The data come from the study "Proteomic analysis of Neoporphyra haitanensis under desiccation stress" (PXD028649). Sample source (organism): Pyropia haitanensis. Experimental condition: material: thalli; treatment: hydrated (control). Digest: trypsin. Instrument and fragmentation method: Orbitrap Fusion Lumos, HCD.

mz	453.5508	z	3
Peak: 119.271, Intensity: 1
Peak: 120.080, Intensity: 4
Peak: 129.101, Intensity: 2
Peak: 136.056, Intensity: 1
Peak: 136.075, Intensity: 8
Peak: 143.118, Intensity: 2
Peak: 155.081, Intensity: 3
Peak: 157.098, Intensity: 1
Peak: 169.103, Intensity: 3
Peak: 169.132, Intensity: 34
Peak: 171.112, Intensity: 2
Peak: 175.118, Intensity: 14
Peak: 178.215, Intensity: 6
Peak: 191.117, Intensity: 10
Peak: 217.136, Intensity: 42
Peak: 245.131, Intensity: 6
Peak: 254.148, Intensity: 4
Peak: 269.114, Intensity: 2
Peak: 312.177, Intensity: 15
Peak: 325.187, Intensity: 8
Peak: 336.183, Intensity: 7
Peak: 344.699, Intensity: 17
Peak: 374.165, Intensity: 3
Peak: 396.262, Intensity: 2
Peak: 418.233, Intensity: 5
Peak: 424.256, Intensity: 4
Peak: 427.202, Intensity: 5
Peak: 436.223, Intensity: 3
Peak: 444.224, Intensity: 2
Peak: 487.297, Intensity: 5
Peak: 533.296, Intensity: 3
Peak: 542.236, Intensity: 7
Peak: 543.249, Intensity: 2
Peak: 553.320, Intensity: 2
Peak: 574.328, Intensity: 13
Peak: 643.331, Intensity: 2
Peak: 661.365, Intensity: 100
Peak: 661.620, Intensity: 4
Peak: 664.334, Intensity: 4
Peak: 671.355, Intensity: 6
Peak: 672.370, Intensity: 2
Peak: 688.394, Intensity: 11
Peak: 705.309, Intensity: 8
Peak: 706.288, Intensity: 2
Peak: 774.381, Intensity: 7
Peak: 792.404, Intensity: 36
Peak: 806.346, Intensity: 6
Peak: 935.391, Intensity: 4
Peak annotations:
136.08	imm(Y)
155.08	b2
175.12	y1
254.15	b3
312.18	y2
325.19	b4
396.26	a5
424.26	b5
427.20	y3
542.24	y4
806.35	y6
935.39	y7
Best match: PGVAVETYDDHR, probability 0.99
Elemental formula: C58H87N17O21
Precursor mass error: +3.2 ppm
Explained intensity: 18%
Bonds covered: 9 of 11
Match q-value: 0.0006
Neutral mass: 1357.631 Da